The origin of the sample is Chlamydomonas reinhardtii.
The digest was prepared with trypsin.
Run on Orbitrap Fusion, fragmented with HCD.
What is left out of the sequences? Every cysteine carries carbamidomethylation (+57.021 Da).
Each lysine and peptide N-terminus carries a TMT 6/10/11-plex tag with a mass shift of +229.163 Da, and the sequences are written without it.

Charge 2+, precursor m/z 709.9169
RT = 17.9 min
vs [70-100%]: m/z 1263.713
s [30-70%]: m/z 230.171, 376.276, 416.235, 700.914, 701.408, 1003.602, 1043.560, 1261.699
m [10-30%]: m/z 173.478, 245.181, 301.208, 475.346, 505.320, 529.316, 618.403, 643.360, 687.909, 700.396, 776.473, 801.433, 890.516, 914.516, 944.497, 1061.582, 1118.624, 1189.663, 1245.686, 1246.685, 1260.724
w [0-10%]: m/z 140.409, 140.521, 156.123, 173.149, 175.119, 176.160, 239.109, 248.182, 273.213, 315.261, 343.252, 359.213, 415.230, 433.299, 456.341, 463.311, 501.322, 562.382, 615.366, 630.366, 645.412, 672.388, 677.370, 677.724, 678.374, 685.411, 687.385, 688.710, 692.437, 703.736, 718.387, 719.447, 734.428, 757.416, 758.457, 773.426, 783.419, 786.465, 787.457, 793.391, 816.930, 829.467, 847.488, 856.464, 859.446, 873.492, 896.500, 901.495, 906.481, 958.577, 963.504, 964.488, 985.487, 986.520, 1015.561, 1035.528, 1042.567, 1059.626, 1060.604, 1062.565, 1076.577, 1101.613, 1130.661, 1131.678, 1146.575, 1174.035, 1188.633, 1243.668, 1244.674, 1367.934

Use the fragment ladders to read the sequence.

The neutral mass of the precursor (m/z 709.9169, 2+) is 1417.819 Da.

From the C-terminus, the y series, with water plus one proton (19.018) as its origin:
y1 376.276: +357.258 = K(+229.16)
y2 505.320: +129.044 = E
y3 618.403: +113.083 = L/I
y4 719.447: +101.044 = T
y5 776.473: +57.026 = G
y6 890.516: +114.043 = N
y7 1003.602: +113.086 = L/I
y8 1118.624: +115.022 = D
From the last y ion to the whole peptide (MH+): 300.20 = A with the terminal +229.16

b series, read from the N-terminus, beginning at a proton (1.007):
b1 301.208: +300.201 = A with the terminal +229.16
b2 416.235: +115.027 = D
b3 529.316: +113.081 = L/I
b4 643.360: +114.044 = N
b6 801.433: +158.073 = possibly A + S, or G + T (order not shown)
b7 914.516: +113.083 = L/I
b8 1043.560: +129.044 = E
From the last b ion to the whole peptide (MH+, less water): 357.26 = K(+229.16)

It matches ADLNGTLEK, which is 1417.818 Da by calculation. The mass differences alone cannot distinguish L from I.

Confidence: near certain, 99%
Peak annotations:
701.408,precursor-NH3^2
416.235,b2
230.171,tag ion
376.276,y1
1003.602,y7
700.914,precursor-H2O^2
1043.560,b8
890.516,y6
776.473,y5
1118.624,y8
643.360,b4
301.208,b1
801.433,b6
618.403,y3
505.320,y2
914.516,b7
529.316,b3
719.447,y4
273.213,a1
758.457,y5-H2O
1015.561,a8
501.322,a3
873.492,y6-NH3
783.419,b6-H2O
615.366,a4
896.500,b7-H2O